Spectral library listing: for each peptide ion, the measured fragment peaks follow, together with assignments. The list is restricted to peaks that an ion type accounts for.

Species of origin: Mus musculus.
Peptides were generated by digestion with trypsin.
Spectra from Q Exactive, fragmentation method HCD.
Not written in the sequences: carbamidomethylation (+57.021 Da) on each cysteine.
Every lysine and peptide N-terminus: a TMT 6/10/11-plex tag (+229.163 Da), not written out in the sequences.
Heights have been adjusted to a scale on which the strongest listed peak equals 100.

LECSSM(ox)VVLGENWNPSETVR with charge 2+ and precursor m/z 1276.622
158.0927:4% "y1-NH3"
159.0916:3% "W immonium"
175.1193:36% "y1"
230.1705:100% "intact tag"
274.1876:3% "y2"
296.1247:4% "int. PSE-H2O"
314.1353:7% "int. PSE"
315.2592:25% "a1"
343.2546:30% "b1"
375.2347:17% "y3"
444.3031:14% "a2"
472.2973:45% "b2"
504.2818:2% "y4"
604.3331:10% "a3"
632.3292:19% "b3"
688.3629:29% "y6"
691.3649:3% "a4"
719.3615:10% "b4"
778.3957:3% "a5"
785.3762:3% "y7-NH3"
802.4048:8% "y7"
806.3907:16% "b5"
889.4271:18% "b6-CH4SO"
953.4307:7% "b6"
988.4984:25% "b7-CH4SO"
1087.5724:13% "b8-CH4SO"
1102.5262:10% "y9"
1200.6498:4% "b9-CH4SO"
1244.6237:20% "precursor-CH4SO++"
1245.1249:44% "precursor-CH4SO++ M+1"
1288.5890:16% "y11"
1386.7151:3% "b11-CH4SO"
1401.6814:3% "y12"
1500.7476:10% "y13"
1501.7430:11% "y13 M+1"
Confidence: very strong, 99%

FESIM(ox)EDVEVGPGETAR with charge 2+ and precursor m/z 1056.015
102.0553:9% "E immonium"
120.0812:9% "F immonium"
155.0819:5% "int. GP"
158.0925:5% "y1-NH3"
175.1191:37% "y1"
230.1705:100% "intact tag"
231.0980:3% "int. ET"
284.1239:5% "int. PGE"
347.2032:16% "y3"
349.2434:22% "a1"
377.2388:33% "b1"
478.2866:12% "a2"
506.2821:39% "b2"
565.3176:4% "a3"
575.3061:4% "b3-H2O"
593.3132:37% "b3"
630.3196:13% "y6"
670.3160:11% "y7-NH3"
678.4018:25% "a4"
687.3422:17% "y7"
706.3978:17% "b4"
786.4116:24% "y8"
789.4329:11% "b5-CH4SO"
915.4536:10% "y9"
1014.5206:36% "y10"
1024.0110:58% "precursor-CH4SO++"
1033.5045:26% "b7-CH4SO"
1129.5491:7% "y11"
1261.6090:13% "b9-CH4SO"
1341.6256:5% "y13-CH4SO"
1360.6871:4% "b10-CH4SO"
1541.7485:12% "y15-CH4SO"
Confidence: very strong, 99%

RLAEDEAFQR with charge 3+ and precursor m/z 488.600
101.0714:11% "Q immonium"
102.0554:22% "E immonium"
112.0873:13% "R-NH3 immonium"
120.0810:69% "F immonium"
158.0923:14% "y1-NH3"
175.1190:53% "y1"
193.6393:15% "b1++"
230.1702:65% "intact tag"
285.6998:12% "b3++"
286.1510:19% "y2-NH3"
350.2209:35% "b4++"
407.7346:100% "b5++"
450.2458:12% "y3"
482.3288:34% "b2-NH3"
507.7740:14% "b7++"
521.2829:34% "y4"
553.3656:36% "b3-NH3"
632.3148:12% "y5-H2O"
650.3251:50% "y5"
Confidence: very strong, 99%

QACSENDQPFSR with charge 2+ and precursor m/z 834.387
112.0874:4% "R-NH3 immonium"
120.0810:19% "F immonium"
158.0929:17% "y1-NH3"
175.1192:33% "y1"
230.1706:100% "intact tag"
235.1077:4% "int. FS"
245.1261:17% "y2-NH3"
262.1509:3% "y2"
330.2343:49% "a1"
332.1609:13% "int. PFS"
358.2289:71% "b1"
401.2712:10% "a2"
429.2665:34% "b2"
460.2177:4% "int. QPFS"
489.2449:19% "y4-NH3"
506.2737:28% "y4"
561.3029:11% "a3"
589.2985:27% "b3"
616.3206:47% "y5-H2O"
617.3038:52% "y5-NH3"
634.3309:81% "y5"
648.3323:5% "a4"
676.3288:14% "b4"
805.3726:23% "b5"
863.3950:8% "y7"
919.4158:6% "b6"
1017.4144:4% "b7-NH3"
1034.4395:45% "b7"
1162.5010:15% "b8"
1310.5442:14% "y11"
Confidence: very strong, 99%

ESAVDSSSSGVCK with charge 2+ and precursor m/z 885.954
230.1705:100% "intact tag"
331.2178:17% "a1"
359.2133:38% "b1"
376.2761:30% "y1"
418.2502:10% "a2"
428.2344:2% "b2-H2O"
446.2451:37% "b2"
489.2885:17% "a3"
499.2719:3% "b3-H2O"
517.2828:39% "b3"
536.3071:33% "y2"
588.3547:3% "a4"
616.3516:23% "b4"
635.3729:3% "y3"
692.3970:11% "y4"
713.3670:2% "b5-H2O"
731.3777:57% "b5"
761.4185:2% "y5-H2O"
779.4283:10% "y5"
818.4089:9% "b6"
866.4623:11% "y6"
876.9462:8% "precursor-H2O++"
877.4448:9% "precursor-NH3++"
905.4440:4% "b7"
953.4929:7% "y7"
1022.5086:2% "y8-H2O"
1040.5280:25% "y8"
1061.4962:2% "b9-H2O"
1118.5135:3% "b10-H2O"
1136.5254:7% "b10"
1155.5558:12% "y9"
1235.6078:3% "b11"
1236.6001:4% "y10-H2O"
1254.6165:4% "y10"
1412.6877:4% "y12"
Confidence: very strong, 99%